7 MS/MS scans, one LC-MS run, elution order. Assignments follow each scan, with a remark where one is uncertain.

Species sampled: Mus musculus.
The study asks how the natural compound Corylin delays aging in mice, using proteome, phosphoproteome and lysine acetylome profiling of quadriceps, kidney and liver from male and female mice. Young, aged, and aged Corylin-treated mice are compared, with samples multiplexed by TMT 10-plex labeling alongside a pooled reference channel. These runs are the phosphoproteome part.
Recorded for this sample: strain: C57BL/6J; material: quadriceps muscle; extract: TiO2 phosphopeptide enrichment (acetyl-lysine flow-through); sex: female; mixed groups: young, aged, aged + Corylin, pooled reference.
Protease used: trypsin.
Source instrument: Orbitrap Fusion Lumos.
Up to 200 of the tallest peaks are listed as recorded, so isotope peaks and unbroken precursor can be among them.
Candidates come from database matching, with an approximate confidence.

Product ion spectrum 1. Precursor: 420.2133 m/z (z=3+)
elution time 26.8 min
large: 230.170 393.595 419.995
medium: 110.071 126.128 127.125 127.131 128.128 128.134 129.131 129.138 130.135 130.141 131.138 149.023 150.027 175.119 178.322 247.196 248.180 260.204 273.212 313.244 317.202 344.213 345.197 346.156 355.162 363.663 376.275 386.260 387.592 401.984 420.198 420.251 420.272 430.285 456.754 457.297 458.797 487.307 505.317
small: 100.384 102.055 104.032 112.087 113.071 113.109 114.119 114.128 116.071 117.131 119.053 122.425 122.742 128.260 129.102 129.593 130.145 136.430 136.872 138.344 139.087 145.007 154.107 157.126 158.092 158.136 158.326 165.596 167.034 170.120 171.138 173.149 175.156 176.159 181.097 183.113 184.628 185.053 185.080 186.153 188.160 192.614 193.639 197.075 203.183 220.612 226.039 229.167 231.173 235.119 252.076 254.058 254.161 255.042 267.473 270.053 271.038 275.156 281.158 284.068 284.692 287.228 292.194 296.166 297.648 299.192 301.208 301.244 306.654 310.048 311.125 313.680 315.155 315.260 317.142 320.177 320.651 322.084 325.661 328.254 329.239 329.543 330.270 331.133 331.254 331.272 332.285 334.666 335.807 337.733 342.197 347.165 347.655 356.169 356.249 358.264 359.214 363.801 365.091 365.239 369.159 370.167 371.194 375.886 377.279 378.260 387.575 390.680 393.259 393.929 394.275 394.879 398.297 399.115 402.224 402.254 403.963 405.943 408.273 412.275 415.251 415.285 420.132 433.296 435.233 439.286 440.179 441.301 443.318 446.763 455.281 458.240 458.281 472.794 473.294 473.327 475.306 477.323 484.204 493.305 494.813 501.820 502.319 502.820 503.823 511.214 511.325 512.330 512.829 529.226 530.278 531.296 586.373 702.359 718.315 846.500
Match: unknown

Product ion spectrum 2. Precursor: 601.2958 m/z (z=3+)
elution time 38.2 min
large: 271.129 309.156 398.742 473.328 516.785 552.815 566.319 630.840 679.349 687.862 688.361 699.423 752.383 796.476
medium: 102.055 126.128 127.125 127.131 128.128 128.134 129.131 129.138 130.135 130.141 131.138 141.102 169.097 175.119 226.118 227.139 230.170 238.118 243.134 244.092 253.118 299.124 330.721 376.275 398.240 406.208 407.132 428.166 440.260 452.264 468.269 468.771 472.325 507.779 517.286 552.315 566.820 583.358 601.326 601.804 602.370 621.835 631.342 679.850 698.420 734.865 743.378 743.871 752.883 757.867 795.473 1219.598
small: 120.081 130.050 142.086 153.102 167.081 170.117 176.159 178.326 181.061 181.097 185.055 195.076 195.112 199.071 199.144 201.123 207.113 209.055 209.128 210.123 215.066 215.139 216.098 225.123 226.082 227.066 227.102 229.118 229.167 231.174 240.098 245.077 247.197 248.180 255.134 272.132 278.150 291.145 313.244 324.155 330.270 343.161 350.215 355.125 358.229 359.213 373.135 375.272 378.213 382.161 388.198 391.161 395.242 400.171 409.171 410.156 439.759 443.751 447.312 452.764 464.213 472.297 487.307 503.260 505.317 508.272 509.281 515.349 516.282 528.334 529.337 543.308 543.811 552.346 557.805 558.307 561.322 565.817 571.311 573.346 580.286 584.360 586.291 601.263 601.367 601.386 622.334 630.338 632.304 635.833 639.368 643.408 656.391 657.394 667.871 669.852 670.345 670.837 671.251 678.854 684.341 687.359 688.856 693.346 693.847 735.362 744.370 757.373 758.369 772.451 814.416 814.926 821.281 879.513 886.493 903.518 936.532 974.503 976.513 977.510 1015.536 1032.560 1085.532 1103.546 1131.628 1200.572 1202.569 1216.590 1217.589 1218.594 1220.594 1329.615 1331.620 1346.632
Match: unidentified

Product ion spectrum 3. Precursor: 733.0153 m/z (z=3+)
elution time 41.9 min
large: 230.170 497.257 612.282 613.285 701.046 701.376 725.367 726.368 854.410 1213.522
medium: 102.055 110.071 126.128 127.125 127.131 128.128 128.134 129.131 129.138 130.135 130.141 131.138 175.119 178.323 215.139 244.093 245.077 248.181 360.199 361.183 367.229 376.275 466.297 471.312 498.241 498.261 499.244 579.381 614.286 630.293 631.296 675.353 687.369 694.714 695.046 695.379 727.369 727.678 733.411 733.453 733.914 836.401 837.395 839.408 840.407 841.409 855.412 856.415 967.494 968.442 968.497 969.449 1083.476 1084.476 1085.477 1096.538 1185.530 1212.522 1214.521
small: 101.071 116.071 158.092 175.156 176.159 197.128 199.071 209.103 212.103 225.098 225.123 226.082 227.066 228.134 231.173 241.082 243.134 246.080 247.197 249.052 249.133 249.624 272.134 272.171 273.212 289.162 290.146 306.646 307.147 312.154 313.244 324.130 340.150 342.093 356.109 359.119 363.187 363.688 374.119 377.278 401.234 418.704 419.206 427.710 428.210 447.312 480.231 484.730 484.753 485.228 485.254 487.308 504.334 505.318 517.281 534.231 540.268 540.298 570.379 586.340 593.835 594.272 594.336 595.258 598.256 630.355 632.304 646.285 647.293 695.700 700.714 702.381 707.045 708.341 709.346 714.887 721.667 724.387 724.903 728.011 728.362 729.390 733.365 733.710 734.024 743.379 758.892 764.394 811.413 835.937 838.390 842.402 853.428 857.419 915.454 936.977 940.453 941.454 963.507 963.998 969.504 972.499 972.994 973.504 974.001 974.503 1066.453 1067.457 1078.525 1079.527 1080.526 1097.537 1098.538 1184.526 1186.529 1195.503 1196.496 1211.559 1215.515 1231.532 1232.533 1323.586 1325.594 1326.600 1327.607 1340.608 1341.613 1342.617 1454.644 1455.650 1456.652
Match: no reliable match

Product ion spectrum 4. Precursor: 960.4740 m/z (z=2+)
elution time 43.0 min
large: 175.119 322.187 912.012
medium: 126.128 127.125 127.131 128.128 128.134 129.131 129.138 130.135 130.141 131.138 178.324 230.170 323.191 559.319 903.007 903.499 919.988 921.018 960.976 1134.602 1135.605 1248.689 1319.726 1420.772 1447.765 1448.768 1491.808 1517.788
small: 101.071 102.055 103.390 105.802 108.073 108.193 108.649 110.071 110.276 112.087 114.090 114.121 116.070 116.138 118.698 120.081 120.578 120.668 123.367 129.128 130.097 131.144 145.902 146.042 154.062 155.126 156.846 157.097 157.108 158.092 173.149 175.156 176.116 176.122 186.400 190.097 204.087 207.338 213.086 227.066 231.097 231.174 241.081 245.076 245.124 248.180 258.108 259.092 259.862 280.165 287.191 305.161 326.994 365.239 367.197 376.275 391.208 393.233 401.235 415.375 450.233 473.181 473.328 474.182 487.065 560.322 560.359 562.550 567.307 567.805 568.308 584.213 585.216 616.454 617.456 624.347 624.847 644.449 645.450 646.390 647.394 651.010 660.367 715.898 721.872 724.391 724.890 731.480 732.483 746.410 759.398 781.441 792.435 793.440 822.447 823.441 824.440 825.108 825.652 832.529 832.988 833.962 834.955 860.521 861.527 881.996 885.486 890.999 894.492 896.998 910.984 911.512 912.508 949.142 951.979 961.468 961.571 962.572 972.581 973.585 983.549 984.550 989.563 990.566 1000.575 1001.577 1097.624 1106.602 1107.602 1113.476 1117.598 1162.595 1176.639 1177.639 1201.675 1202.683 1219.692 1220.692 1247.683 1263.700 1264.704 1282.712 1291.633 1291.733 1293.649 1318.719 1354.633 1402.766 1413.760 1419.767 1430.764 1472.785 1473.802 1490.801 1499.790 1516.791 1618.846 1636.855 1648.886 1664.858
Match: unidentified

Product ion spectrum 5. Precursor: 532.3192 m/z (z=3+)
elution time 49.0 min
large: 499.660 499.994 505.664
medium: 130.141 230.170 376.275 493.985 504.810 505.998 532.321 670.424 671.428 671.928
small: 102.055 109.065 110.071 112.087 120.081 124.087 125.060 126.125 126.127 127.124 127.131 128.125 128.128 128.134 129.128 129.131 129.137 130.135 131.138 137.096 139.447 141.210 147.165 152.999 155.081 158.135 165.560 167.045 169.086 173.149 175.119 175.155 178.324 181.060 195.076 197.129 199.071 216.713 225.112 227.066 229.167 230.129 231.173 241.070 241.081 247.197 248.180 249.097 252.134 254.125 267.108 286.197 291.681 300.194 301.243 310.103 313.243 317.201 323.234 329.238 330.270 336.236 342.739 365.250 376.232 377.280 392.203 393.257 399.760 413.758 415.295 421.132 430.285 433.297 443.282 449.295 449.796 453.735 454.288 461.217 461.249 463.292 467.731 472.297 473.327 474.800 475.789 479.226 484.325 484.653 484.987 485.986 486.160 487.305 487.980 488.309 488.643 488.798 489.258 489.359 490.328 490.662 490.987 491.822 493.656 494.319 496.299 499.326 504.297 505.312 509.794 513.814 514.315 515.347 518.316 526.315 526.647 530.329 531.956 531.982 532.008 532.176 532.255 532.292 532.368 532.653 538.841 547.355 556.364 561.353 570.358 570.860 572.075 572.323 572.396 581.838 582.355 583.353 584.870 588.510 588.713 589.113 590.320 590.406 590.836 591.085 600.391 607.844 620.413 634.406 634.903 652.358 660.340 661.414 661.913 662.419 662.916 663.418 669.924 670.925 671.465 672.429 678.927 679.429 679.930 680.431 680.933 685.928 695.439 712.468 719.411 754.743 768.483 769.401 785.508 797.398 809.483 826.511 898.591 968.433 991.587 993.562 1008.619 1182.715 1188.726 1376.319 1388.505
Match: (+229.16)-VNRLNVT(+79.97)LK(+229.16)
Conf.: probable, 95%
Matched peaks: 376.28 = y(1)+; 489.36 = y(2)+; 329.24 = b(1)+; 443.28 = b(2)+; 300.19 = b(3)++; 712.47 = b(4)+; 826.51 = b(5)+; 413.76 = b(5)++; 463.29 = b(6)++; 572.40 = y(3)-H3PO4+; 652.36 = y(3)-H2O+; 671.47 = y(4)-H3PO4+; 336.24 = y(4)-H3PO4++; 785.51 = y(5)-H3PO4+; 393.26 = y(5)-H3PO4++; 898.59 = y(6)-H3PO4+; 584.87 = y(8)-H3PO4++; 582.36 = b(3)-NH3+; 291.68 = b(3)-NH3++; 695.44 = b(4)-NH3+; 809.48 = b(5)-NH3+; 454.29 = b(6)-H2O++; 1008.62 = b(7)-H3PO4+; 504.81 = b(7)-H3PO4++; 561.35 = b(8)-H3PO4++; 301.24 = a(1)+; 499.66 = parent-H3PO4+++; 526.32 = parent-H2O+++; 532.32 = parent+++; 112.09 = immonium R-NH3; 230.17 = intact tag; 126.13 = tag reporter; 126.13 = tag reporter; 127.12 = tag reporter; 127.13 = tag reporter; 128.13 = tag reporter; 128.13 = tag reporter; 128.13 = tag reporter; 129.13 = tag reporter; 129.13 = tag reporter; 129.14 = tag reporter; 130.14 = tag reporter; 130.14 = tag reporter; 131.14 = tag reporter; 231.17 = intact tag isotope; 377.28 = y(1)+ isotope; 499.99 = parent-H3PO4+++ isotope; 505.31 = b(7)-H3PO4++ isotope; 526.65 = parent-H2O+++ isotope; 532.65 = parent+++ isotope; 583.35 = b(3)-NH3+ isotope

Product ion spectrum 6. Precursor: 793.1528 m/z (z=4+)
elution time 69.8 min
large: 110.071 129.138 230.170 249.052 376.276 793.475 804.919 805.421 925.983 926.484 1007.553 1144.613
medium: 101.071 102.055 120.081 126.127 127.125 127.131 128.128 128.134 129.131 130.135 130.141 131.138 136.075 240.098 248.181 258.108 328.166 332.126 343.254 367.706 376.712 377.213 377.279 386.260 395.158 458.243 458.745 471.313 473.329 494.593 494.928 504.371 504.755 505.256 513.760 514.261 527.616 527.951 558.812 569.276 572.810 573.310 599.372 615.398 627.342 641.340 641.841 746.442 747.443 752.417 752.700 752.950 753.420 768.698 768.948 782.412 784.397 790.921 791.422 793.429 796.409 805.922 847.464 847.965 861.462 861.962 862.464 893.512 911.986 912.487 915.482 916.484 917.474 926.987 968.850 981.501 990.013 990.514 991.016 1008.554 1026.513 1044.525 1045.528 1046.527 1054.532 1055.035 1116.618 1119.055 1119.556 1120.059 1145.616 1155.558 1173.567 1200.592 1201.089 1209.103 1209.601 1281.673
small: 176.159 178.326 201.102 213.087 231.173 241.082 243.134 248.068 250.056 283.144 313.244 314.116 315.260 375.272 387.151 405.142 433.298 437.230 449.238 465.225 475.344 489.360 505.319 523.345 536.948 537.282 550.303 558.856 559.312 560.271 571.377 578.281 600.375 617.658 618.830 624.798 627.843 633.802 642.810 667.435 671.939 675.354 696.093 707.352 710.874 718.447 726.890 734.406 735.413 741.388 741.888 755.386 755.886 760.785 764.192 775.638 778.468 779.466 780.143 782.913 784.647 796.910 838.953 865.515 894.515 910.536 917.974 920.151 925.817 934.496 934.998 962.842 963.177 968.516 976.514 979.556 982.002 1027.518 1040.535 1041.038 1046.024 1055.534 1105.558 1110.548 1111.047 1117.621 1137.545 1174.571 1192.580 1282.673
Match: no confident match

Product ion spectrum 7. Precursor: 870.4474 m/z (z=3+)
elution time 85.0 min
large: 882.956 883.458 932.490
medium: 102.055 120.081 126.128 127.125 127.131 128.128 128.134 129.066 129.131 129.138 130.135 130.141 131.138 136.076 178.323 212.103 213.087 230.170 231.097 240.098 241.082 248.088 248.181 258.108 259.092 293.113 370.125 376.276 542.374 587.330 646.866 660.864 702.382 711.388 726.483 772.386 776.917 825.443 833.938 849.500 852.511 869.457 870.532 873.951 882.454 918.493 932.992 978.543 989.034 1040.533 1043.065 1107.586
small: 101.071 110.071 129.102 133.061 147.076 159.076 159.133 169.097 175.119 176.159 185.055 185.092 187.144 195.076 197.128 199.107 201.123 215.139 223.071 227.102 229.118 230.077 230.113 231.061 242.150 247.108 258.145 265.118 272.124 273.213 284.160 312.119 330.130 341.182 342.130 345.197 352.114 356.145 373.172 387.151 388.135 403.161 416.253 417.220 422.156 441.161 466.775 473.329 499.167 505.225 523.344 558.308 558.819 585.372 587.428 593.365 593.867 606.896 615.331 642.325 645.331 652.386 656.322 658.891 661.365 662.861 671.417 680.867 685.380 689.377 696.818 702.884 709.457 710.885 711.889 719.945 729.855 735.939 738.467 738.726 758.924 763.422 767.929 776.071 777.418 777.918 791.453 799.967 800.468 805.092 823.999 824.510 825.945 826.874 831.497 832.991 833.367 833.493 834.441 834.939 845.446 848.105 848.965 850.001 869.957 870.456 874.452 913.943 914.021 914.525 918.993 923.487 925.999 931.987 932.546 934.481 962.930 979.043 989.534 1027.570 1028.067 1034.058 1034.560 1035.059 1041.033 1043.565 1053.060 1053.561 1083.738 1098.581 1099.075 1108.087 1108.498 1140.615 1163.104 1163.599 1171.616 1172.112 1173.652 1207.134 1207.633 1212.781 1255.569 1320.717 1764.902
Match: none found